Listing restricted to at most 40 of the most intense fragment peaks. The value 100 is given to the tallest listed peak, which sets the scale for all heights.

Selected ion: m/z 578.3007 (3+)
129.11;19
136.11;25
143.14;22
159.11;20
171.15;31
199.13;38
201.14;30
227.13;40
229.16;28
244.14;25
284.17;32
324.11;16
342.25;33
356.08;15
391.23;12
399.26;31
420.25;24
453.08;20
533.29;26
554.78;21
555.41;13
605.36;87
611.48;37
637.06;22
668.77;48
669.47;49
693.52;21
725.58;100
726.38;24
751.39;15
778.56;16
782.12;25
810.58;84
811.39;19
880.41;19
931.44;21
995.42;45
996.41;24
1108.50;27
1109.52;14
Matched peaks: 244.14 (y2); 391.23 (y3); 751.39 (y6); 880.41 (y7); 995.42 (y8); 1108.50 (y9); 554.78 (y9^2); 611.48 (y10^2); 668.77 (y11^2); 725.58 (y12^2); 782.12 (y13^2); 810.58 (y14^2); 171.15 (b2); 284.17 (b3); 199.13 (b4^2); 129.11 (y1-H2O); 227.13 (y2-NH3); 143.14 (a2); 996.41 (y8 13C); 1109.52 (y9 13C)
Suggested sequence: LGILDLLDEECKM(+15.99)PK [99%]
Chemical formula: C75H129N17O25S2
Precursor error: +0.9 ppm
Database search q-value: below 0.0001
Protein: Unconventional myosin-Va (Myo5a, Q99104)
Order not shown by the fragments: E10-K12, P14-K15

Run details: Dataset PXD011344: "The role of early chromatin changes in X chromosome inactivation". The material is from Mus musculus. The sample: strain: TX1072 female embryonic stem cell line or derived clone; material: embryonic stem cell nuclear extract; extract: anti-FLAG immunoprecipitation, on-bead digest. The protease here was trypsin. Measured on Orbitrap Fusion (HCD). Fragment m/z values are accurate only to about 0.5.